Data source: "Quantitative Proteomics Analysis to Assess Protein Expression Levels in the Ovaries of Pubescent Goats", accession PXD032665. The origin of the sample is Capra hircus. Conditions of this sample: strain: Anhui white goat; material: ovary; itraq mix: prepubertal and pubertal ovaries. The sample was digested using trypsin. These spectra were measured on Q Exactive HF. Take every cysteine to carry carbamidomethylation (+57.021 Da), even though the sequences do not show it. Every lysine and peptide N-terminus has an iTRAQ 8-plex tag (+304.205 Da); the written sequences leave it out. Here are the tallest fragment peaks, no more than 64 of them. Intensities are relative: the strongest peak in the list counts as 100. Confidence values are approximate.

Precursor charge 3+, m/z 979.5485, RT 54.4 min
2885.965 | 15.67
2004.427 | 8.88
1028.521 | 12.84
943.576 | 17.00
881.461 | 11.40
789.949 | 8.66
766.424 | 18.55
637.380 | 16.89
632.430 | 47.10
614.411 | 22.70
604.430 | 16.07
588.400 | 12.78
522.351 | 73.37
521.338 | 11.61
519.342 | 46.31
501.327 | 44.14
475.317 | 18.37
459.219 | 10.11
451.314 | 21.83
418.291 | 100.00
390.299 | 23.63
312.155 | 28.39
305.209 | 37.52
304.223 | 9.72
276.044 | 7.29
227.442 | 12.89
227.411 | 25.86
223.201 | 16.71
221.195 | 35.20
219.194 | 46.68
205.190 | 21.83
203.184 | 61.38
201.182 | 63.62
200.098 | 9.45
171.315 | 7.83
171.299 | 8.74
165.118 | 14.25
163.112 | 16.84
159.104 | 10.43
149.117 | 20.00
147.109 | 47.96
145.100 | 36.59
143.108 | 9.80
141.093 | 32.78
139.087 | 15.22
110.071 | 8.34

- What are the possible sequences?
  {"ITLPVDFVTADKFDEN[Deamidated]AK": "99%"}

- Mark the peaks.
  312.155 -> internal PVD, 390.299 -> a1, 418.291 -> b1, 451.314 -> y1, 459.219 -> internal PVDF, 501.327 -> b2-H2O, 519.342 -> b2, 522.351 -> y2, 604.430 -> a3, 614.411 -> b3-H2O, 632.430 -> b3, 637.380 -> y3, 766.424 -> y4, 881.461 -> y5, 943.576 -> b6, 1028.521 -> y6

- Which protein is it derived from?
  Phosphoglycerate kinase (PGK1, A0A452E122), residues 287 to 304.

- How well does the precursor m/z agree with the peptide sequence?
  Calculated m/z 979.5510 implies an error of -2.5 ppm.

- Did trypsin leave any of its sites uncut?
  1 (after K12).

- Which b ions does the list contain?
  b1, b2, b3 and b6.